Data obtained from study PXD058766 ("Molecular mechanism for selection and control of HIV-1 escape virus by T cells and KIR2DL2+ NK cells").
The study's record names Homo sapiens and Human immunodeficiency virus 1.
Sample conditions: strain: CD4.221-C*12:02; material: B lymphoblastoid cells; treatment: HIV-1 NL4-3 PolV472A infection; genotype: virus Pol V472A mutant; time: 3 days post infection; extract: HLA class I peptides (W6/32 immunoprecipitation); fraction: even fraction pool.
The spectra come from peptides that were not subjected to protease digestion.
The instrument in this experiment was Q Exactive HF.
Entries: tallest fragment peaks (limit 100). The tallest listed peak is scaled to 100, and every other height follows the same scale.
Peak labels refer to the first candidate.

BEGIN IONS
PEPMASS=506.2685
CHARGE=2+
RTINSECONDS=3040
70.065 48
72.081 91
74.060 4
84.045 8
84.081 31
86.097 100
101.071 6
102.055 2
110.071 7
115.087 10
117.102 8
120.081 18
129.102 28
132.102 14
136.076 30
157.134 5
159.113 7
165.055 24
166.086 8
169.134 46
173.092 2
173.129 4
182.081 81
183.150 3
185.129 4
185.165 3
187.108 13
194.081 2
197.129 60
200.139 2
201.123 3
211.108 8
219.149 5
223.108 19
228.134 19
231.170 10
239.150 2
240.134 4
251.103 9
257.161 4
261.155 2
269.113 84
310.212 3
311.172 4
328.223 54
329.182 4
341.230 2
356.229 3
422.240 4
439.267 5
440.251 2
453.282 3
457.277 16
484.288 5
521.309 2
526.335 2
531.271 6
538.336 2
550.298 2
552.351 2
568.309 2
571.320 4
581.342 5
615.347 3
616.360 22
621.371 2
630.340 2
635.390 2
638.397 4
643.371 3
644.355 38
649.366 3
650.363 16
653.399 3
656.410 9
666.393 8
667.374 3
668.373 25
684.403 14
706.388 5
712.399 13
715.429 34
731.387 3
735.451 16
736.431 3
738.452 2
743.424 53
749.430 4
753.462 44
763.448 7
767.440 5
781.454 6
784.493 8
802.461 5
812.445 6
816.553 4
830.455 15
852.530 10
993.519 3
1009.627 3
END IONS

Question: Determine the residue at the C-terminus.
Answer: Tyrosine, Y.

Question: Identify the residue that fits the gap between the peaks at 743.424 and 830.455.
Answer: For a gap of 87.031, the match is serine (S), with residue mass 87.032.

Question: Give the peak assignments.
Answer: y1 +Y 182.08, y2 +S 269.11, b2 +LA 185.13, b3 +R 341.23, b5 +CS 531.27, b6 +I 644.36, b7 +V 743.42, b8 +S 830.46, y2-H2O 251.10, b8-H2O 812.45, a2 157.13, a6 616.36, a7 715.43, a8 802.46, immonium V 72.08, immonium L/I 86.10, immonium Y 136.08

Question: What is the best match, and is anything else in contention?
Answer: LARCSIVSY
Probability correct: 0.99
Not ruled out: n/a

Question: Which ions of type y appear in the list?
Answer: y1 and y2.

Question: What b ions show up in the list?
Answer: b2, b3, b5, b6, b7 and b8.

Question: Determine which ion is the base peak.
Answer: m/z 86.097 is immonium L/I: the immonium ion of leucine or isoleucine.

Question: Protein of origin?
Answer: Apoptosis-enhancing nuclease (AEN, Q8WTP8, Homo sapiens), residues 129 to 137.